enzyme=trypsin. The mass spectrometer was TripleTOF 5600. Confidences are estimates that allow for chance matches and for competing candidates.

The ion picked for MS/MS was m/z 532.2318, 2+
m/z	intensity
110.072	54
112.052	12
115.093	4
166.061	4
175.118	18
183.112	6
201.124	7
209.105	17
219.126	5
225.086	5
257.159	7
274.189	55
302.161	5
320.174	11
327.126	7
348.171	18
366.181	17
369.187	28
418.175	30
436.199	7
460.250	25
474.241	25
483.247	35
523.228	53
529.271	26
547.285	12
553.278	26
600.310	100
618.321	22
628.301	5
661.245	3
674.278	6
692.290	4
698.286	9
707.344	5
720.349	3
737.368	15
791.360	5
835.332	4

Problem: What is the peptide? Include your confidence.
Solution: EVHAS(ph)GEVR
Assignment confidence: 99%

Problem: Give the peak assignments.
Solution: {"600.31": "y6-H3PO4", "274.19": "y2", "110.07": "imm. H", "523.23": "precursor-H2O^2", "483.25": "precursor-H3PO4^2", "418.18": "y7^2", "369.19": "y7-H3PO4^2", "529.27": "y5-H3PO4", "460.25": "y4", "348.17": "b3-H2O", "175.12": "y1", "209.11": "internal-HA", "366.18": "b3", "737.37": "y7-H3PO4", "698.29": "y6", "201.12": "a2", "257.16": "y2-NH3", "791.36": "b8-H3PO4", "692.29": "b7-H3PO4", "835.33": "y7", "661.25": "b6"}

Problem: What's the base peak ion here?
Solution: The signal at m/z 600.310 corresponds to y6-H3PO4, namely the last 6 residues (ASGEVR), charge 1+ after loss of phosphoric acid.

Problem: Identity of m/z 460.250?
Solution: The signal at m/z 460.250 is annotated y4: the last 4 residues (GEVR), charge 1+.

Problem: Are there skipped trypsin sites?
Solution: Missed sites: 0.